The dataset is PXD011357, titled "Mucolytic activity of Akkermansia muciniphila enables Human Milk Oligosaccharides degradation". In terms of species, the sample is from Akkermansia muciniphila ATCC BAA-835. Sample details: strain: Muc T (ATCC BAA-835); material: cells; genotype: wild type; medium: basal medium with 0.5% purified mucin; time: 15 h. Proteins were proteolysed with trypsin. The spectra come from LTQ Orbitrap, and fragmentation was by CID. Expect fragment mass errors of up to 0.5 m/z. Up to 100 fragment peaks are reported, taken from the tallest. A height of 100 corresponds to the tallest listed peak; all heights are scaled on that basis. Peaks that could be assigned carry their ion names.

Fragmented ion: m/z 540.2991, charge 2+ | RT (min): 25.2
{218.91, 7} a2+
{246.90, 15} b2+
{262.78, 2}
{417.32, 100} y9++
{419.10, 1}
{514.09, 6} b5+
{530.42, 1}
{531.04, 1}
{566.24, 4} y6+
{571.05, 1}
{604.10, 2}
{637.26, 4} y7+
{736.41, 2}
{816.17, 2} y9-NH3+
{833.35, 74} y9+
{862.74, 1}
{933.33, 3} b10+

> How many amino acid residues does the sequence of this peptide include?
Residue count: 11.

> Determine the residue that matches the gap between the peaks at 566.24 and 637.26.
Peak-to-peak difference 71.02; matches alanine (A), residue mass 71.04.

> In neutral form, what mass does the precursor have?
Evaluating 2 × (m/z − 1.00728) gives 1078.584 Da.

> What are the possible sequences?
- FVPVAGGSAFK, 0.99

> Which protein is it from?
Elongation factor G (fusA, B2UMU2), residues 276 to 286.

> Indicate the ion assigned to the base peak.
For m/z 417.32, the assignment is y9++: the last 9 residues (PVAGGSAFK), charge 2+.